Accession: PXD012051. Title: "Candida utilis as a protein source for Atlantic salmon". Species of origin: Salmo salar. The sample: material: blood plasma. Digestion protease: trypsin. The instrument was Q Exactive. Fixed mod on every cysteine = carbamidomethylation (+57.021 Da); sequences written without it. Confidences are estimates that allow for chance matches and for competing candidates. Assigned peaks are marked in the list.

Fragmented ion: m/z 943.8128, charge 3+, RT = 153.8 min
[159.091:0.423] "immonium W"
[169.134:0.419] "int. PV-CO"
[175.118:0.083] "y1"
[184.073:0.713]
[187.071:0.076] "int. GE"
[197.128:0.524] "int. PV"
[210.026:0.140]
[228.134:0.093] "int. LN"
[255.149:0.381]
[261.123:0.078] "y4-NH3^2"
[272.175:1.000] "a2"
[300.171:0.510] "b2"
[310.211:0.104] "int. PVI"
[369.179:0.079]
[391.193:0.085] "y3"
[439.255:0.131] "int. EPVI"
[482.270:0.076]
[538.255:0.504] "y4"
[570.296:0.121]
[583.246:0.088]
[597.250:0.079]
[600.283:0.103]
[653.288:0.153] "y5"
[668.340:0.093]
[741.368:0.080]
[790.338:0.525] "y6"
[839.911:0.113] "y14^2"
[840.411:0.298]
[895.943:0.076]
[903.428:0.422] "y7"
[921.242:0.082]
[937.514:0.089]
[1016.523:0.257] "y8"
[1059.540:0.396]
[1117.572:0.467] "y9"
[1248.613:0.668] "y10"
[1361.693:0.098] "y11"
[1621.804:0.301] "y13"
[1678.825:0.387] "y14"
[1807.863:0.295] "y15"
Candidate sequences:
* WLLNGEPVIEGPYIMTLIHDFSER, 0.99
Molecular formula: C131H197N31O37S
Bonds covered: 14 of 23
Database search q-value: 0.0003
Stretches of unproven order: W1-L2, L3-I9, P12-Y13, S22-E23